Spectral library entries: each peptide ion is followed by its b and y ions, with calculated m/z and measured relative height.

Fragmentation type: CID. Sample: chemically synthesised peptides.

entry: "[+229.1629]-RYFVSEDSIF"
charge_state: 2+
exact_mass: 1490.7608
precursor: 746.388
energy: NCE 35
masses: [279.170, 366.202, 386.271, 441.755, 506.277, 549.335, 563.790, 607.306, 610.272, 663.848, 696.403, 697.304, 795.471, 796.372, 882.503, 1011.546, 1126.573, 1213.605, 1326.689]
heights: [1, 1, 3, 3, 7, 2, 100, 58, 2, 71, 8, 2, 7, 3, 2, 3, 4, 11, 3]
annotation: ["y2", "y3", "b1", "b5++", "b6++", "b2", "b7++", "b8++", "y5", "b9++", "b3", "y6", "b4", "y7", "b5", "b6", "b7", "b8", "b9"]

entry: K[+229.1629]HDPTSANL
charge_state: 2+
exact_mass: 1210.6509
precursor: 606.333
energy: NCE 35
masses: [246.145, 317.182, 404.214, 404.729, 448.245, 483.764, 495.324, 505.262, 540.785, 610.351, 707.404, 717.341, 808.451, 895.484, 966.521]
heights: [2, 3, 6, 2, 7, 27, 28, 2, 100, 6, 1, 10, 4, 2, 3]
annotation: ["y2", "y3", "y4", "b5++", "b6++", "b7++", "b2", "y5", "b8++", "b3", "b4", "y7", "b5", "b6", "b7"]

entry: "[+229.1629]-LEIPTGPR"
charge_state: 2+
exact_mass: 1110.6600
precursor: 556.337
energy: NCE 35
masses: [175.119, 215.624, 272.172, 329.193, 343.254, 430.241, 472.297, 527.294, 585.381, 640.378, 682.434, 769.420, 783.481, 840.503, 937.556]
heights: [4, 2, 2, 4, 22, 2, 100, 55, 71, 63, 4, 30, 25, 25, 8]
annotation: ["y1", "y4++", "y2", "y3", "b1", "y4", "b2", "y5", "b3", "y6", "b4", "y7", "b5", "b6", "b7"]

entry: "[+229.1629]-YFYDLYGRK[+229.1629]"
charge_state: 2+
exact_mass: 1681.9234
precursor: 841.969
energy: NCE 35
masses: [376.276, 393.234, 433.276, 490.790, 532.377, 540.302, 572.322, 589.398, 645.856, 654.335, 703.365, 752.462, 818.392, 865.546, 931.476, 980.573, 1094.540, 1143.636, 1151.561, 1290.704, 1307.662]
heights: [33, 11, 13, 2, 6, 12, 4, 7, 4, 11, 8, 10, 100, 84, 9, 11, 9, 13, 3, 20, 20]
annotation: ["y1", "b1", "y5++", "y6++", "y2", "b2", "y7++", "y3", "y8++", "b8++", "b3", "y4", "b4", "y5", "b5", "y6", "b6", "y7", "b7", "y8", "b8"]

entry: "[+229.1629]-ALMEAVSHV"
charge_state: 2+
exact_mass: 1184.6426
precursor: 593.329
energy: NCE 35
masses: [255.145, 301.207, 342.177, 386.687, 414.291, 441.246, 443.229, 512.283, 534.789, 545.332, 674.374, 745.412, 772.366, 844.480, 885.450, 931.512]
heights: [22, 8, 23, 3, 3, 5, 4, 19, 100, 43, 22, 24, 1, 61, 1, 70]
annotation: ["y2", "b1", "y3", "y7++", "b2", "y4", "y8++", "y5", "b8++", "b3", "b4", "b5", "y7", "b6", "y8", "b7"]

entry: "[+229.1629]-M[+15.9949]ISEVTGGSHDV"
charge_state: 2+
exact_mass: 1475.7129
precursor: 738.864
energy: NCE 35
masses: [370.172, 377.206, 457.204, 490.290, 514.226, 571.247, 577.322, 622.811, 672.295, 680.324, 771.363, 805.433, 900.406, 906.480, 963.502, 987.438, 1020.523, 1100.522, 1107.555]
heights: [9, 3, 3, 2, 3, 9, 4, 23, 17, 100, 4, 12, 3, 9, 4, 3, 8, 1, 13]
annotation: ["y3", "b1", "y4", "b2", "y5", "y6", "b3", "b10++", "y7", "b11++", "y8", "b5", "y9", "b6", "b7", "y10", "b8", "y11", "b9"]

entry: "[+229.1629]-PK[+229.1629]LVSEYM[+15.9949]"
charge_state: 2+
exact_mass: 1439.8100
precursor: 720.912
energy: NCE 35
masses: [329.117, 448.820, 492.336, 545.191, 556.858, 557.804, 638.389, 644.260, 684.481, 757.344, 797.565, 896.633, 983.665, 1112.708, 1114.602, 1275.771]
heights: [9, 25, 11, 4, 39, 34, 100, 2, 5, 2, 5, 14, 5, 11, 2, 4]
annotation: ["y2", "b4++", "b5++", "y4", "b6++", "y7++", "b7++", "y5", "b2", "y6", "b3", "b4", "b5", "b6", "y7", "b7"]

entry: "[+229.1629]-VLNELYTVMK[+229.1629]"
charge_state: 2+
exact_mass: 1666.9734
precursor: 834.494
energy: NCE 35
masses: [329.239, 376.276, 435.751, 442.323, 507.316, 556.366, 606.385, 685.408, 707.432, 798.492, 870.496, 961.556, 983.580, 1062.603, 1112.622, 1161.672, 1226.665, 1292.712, 1339.749]
heights: [37, 100, 5, 29, 60, 31, 40, 78, 68, 66, 74, 58, 46, 29, 17, 22, 45, 60, 60]
annotation: ["b1", "y1", "y5++", "b2", "y2", "b3", "y3", "b4", "y4", "b5", "y5", "b6", "y6", "b7", "y7", "b8", "y8", "b9", "y9"]

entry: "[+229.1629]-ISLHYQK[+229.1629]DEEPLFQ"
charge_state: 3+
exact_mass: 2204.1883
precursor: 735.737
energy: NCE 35
masses: [294.145, 340.718, 343.254, 422.250, 430.286, 486.279, 504.282, 543.370, 633.324, 664.908, 680.429, 681.859, 722.422, 763.390, 786.943, 843.493, 851.464, 899.991, 931.978, 956.533, 1030.067]
heights: [7, 3, 1, 2, 2, 3, 16, 3, 2, 10, 7, 4, 13, 1, 10, 2, 100, 3, 2, 45, 42]
annotation: ["y2", "b4++", "b1", "b5++", "b2", "b6++", "y4", "b3", "y5", "b7++", "b4", "y9++", "b8++", "y10++", "b9++", "b5", "b10++", "b11++", "y13++", "b12++", "b13++"]

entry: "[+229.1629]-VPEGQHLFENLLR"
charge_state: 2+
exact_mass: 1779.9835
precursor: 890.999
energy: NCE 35
masses: [288.203, 329.239, 401.287, 439.240, 495.782, 515.330, 555.334, 585.325, 612.355, 613.836, 633.838, 644.373, 678.357, 690.859, 726.883, 740.414, 747.401, 791.441, 803.943, 904.525, 990.557, 1041.584, 1137.625, 1169.643, 1226.664, 1266.668, 1355.707, 1380.711, 1452.759, 1606.879]
heights: [1, 25, 1, 2, 2, 9, 8, 2, 3, 3, 1, 4, 2, 5, 43, 6, 9, 12, 7, 5, 5, 11, 2, 6, 17, 8, 1, 2, 100, 7]
annotation: ["y2", "b1", "y3", "b6++", "b7++", "y4", "b3", "y9++", "b4", "y10++", "b9++", "y5", "y11++", "b10++", "y12++", "b5", "b11++", "y6", "b12++", "y7", "b7", "y8", "b8", "y9", "y10", "b9", "y11", "b10", "y12", "b12"]

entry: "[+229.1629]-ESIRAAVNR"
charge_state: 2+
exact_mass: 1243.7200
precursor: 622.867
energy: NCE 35
masses: [175.119, 230.137, 358.219, 359.213, 388.230, 400.248, 429.256, 443.764, 446.245, 459.267, 478.790, 530.305, 535.811, 559.329, 715.430, 786.467, 799.490, 857.504, 886.522, 956.573, 1070.616]
heights: [2, 12, 5, 23, 5, 2, 5, 86, 9, 9, 16, 30, 100, 9, 40, 5, 5, 5, 19, 9, 58]
annotation: ["y1", "y4++", "b4++", "b1", "y3", "y7++", "b6++", "y8++", "b2", "y4", "b7++", "y5", "b8++", "b3", "b4", "b5", "y7", "b6", "y8", "b7", "b8"]

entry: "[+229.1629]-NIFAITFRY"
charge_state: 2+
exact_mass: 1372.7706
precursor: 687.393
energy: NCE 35
masses: [293.653, 338.182, 344.213, 457.297, 459.248, 485.251, 515.790, 586.298, 596.856, 604.366, 675.403, 699.382, 770.420, 788.487, 889.534, 917.488, 1030.572, 1036.603, 1192.704]
heights: [1, 4, 39, 28, 3, 7, 2, 23, 100, 28, 35, 8, 21, 51, 26, 56, 24, 4, 2]
annotation: ["y4++", "y2", "b1", "b2", "y7++", "y3", "y8++", "y4", "b8++", "b3", "b4", "y5", "y6", "b5", "b6", "y7", "y8", "b7", "b8"]